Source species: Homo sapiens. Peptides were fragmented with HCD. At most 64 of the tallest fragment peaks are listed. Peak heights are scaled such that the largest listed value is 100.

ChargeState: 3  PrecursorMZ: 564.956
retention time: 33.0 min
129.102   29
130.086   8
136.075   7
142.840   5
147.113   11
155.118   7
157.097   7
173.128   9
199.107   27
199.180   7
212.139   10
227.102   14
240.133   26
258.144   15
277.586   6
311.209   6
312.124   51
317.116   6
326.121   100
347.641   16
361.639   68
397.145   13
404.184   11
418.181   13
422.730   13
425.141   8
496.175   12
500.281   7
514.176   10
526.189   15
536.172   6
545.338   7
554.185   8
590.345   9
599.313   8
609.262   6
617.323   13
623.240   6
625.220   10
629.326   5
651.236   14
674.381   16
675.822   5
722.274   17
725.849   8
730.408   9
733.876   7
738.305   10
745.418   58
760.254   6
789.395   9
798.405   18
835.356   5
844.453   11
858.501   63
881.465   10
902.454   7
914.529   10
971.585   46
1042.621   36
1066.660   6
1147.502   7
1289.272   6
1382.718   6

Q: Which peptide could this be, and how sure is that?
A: PEDDGHALLAERIEK [almost certain, 99%]

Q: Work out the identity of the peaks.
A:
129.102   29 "y1-H2O+"
130.086   8 "y1-NH3+"
136.075   7 "none"
142.840   5 "none"
147.113   11 "y1+"
155.118   7 "none"
157.097   7 "none"
173.128   9 "none"
199.107   27 "a2+"
199.180   7 "none"
212.139   10 "none"
227.102   14 "b2+"
240.133   26 "none"
258.144   15 "y2-H2O+"
277.586   6 "none"
311.209   6 "none"
312.124   51 "none"
317.116   6 "b6-H2O++"
326.121   100 "b6++"
347.641   16 "none"
361.639   68 "b7++"
397.145   13 "none"
404.184   11 "none"
418.181   13 "b8++"
422.730   13 "none"
425.141   8 "DDGH internal"
496.175   12 "none"
500.281   7 "none"
514.176   10 "b5+"
526.189   15 "none"
536.172   6 "none"
545.338   7 "y4+"
554.185   8 "none"
590.345   9 "y10++"
599.313   8 "none"
609.262   6 "none"
617.323   13 "none"
623.240   6 "a6+"
625.220   10 "none"
629.326   5 "none"
651.236   14 "b6+"
674.381   16 "y5+"
675.822   5 "none"
722.274   17 "b7+"
725.849   8 "none"
730.408   9 "none"
733.876   7 "y13++"
738.305   10 "none"
745.418   58 "y6+"
760.254   6 "none"
789.395   9 "y14-H2O++"
798.405   18 "y14++"
835.356   5 "b8+"
844.453   11 "none"
858.501   63 "y7+"
881.465   10 "none"
902.454   7 "none"
914.529   10 "none"
971.585   46 "y8+"
1042.621   36 "y9+"
1066.660   6 "none"
1147.502   7 "none"
1289.272   6 "none"
1382.718   6 "none"

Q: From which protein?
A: A-kinase anchor protein 12 (AKAP12, Q02952), residues 1676 to 1690.